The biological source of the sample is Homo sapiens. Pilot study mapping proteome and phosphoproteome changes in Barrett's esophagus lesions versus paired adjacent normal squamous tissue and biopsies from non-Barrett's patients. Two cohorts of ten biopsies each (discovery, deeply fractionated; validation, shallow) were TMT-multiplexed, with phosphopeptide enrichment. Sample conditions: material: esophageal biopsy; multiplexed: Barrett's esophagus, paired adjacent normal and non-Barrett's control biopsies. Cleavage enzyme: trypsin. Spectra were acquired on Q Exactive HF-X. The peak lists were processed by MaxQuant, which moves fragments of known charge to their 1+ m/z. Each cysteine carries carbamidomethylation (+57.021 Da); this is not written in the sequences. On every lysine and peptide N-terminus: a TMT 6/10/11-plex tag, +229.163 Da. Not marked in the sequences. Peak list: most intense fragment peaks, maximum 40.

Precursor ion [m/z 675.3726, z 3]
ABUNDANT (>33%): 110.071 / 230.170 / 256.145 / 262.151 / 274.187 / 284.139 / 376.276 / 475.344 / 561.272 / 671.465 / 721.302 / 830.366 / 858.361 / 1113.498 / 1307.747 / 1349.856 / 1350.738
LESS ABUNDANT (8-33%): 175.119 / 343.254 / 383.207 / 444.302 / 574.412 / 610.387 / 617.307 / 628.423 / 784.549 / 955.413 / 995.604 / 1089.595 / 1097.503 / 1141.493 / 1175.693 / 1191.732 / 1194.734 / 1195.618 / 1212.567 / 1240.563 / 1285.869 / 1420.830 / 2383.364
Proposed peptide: TDDCHPWVLPVVK
Confidence: very high, 99%
Mods: only the fixed ones | Molecular formula: C87[13C]8H148N20[15N]2O24S | Calculated mass: 2023.0967 Da | Mass error: -0.3 ppm | Share of listed intensity explained: 54% | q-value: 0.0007 | Protein: Aspartate aminotransferase, cytoplasmic (GOT1, P17174) | Protein's organism: Homo sapiens | Neutral mass: 2023.096 Da | Order not shown by the fragments: T1-D3
Fragment assignments:
y1 376.276
y2 475.344
y3 574.412
y4 671.465
y5 784.549
b3 561.272
b4 721.302
b5 858.361
b6 955.413
b7 1141.493
b8 1240.563
a5 830.366
a7 1113.498
a8 1212.567
PWV internal 383.207
H immonium 110.071
intact tag 230.170